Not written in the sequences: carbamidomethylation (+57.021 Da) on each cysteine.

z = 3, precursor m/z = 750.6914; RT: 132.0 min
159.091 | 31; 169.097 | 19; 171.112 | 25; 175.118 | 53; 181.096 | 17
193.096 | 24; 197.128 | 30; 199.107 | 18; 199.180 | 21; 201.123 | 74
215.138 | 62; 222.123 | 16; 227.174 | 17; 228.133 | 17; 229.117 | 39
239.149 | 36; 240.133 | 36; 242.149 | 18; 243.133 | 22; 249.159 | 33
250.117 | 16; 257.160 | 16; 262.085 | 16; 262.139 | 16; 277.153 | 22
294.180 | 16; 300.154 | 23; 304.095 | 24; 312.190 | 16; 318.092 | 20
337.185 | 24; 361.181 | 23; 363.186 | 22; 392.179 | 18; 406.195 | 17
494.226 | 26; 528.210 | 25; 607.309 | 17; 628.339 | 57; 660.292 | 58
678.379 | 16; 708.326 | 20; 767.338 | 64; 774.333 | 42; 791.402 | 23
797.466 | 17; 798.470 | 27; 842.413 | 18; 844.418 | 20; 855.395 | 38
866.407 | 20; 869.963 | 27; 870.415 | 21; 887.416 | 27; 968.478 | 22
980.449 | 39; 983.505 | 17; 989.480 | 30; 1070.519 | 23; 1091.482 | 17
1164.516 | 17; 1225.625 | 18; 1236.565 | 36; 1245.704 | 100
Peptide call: EIGMDLQNLGAQNVCLMTDK
Match probability: 0.99
Other possibilities: none found
Molecular formula: C92H156N26O33S3; Calculated monoisotopic mass: 2249.0490 Da; Protein's organism: Sparus aurata; Observed mass: 2249.052 Da; Stretches of unproven order: E1-I2, M4-L9, G10-Q12, D19-K20
Peak annotations: 215.138 a2; 242.149 int LGA; 243.133 b2; 262.139 y2; 300.154 b3; 304.095 int GMD; 363.186 y3; 494.226 y4; 528.210 b5-H2O; 607.309 y5; 767.338 y6; 866.407 y7; 980.449 y8; 1091.482 y9-NH3; 1236.565 y11
Another precursor seems to contribute: VAGHSLGYGFVNYLNPSDADR, charge 3, m/z 751.36; its peaks: 171.112 b2; 175.118 y1; 228.133 b3; 361.181 y3; 660.292 y6; 774.333 y7; 842.413 b9; 887.416 y8; 989.480 b10; 1164.516 y10

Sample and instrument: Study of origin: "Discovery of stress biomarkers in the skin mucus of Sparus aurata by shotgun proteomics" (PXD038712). The sample was taken from Sparus aurata. Proteins were proteolysed with trypsin. For these measurements the instrument was Q Exactive.